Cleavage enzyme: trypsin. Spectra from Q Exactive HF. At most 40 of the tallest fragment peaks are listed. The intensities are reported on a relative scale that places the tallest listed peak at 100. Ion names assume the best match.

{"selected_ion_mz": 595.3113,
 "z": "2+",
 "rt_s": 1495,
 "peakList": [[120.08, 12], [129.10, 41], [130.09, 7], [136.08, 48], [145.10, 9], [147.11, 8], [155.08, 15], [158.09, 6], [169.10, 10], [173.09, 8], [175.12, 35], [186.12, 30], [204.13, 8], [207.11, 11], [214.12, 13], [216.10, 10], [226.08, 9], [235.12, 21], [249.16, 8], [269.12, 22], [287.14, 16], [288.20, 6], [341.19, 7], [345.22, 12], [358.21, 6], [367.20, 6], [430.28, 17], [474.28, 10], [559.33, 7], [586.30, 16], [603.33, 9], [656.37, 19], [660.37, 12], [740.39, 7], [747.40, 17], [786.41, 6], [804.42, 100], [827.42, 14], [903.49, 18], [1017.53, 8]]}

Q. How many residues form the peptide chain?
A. The peptide has 12 residues.

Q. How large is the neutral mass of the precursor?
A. Subtract 1.00728 from the m/z and multiply the result by 2: 1188.608 Da.

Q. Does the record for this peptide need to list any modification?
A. No, there is none to report.

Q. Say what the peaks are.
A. y1 = 175.12, y2 = 288.20, y4 = 430.28, y5 = 559.33, y6 = 660.37, y7 = 747.40, y8 = 804.42, y9 = 903.49, y10 = 1017.53, b2 = 173.09, b3 = 287.14, y1-NH3 = 158.09, y8-H2O = 786.41, b2-H2O = 155.08, b3-H2O = 269.12, a2 = 145.10, int NV-CO = 186.12, int NV = 214.12, int TN = 216.10

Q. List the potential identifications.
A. ATNVGSTEAALR, probability 0.99
Probable co-eluting peptide: YAQSHEWIR (2+, m/z 595.29): y3 = 474.28, y4 = 603.33, y5 = 740.39, y6 = 827.42